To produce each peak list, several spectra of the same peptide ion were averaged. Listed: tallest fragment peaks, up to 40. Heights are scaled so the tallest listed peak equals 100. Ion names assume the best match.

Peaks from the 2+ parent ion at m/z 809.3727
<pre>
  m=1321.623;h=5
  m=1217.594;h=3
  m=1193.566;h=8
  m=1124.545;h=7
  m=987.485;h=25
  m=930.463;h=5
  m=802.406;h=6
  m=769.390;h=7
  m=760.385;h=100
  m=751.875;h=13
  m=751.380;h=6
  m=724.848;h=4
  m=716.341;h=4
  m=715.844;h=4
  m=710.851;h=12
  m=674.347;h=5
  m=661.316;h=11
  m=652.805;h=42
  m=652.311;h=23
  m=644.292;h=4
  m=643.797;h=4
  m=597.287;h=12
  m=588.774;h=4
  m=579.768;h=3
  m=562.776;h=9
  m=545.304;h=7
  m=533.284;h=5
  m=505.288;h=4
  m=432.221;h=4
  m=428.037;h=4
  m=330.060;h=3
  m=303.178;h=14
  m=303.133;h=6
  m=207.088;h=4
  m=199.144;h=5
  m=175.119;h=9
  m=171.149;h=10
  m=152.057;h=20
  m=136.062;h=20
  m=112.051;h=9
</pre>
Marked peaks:
a2: 171.149
y1: 175.119
b2: 199.144
y3: 303.178
y4: 432.221
b5-H3PO4: 533.284
y5: 545.304
y10^2: 562.776
y11-H3PO4^2: 597.287
y12-H3PO4^2: 661.316
y6: 674.347
y13-H3PO4^2: 710.851
parent-H3PO4^2: 760.385
y7: 802.406
y8: 930.463
y9: 987.485
y10: 1124.545
y11-H3PO4: 1193.566
b11-H3PO4: 1217.594
y12-H3PO4: 1321.623
Suggested sequence: VVQS[+79.9663]HGQQELEGAR - confident
PTMs: phosphorylation on S4
Calculated monoisotopic mass: 1616.7308 Da
Intensity explained: 58%

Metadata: Taxonomy: Escherichia coli. MS2 fragmentation method: HCD.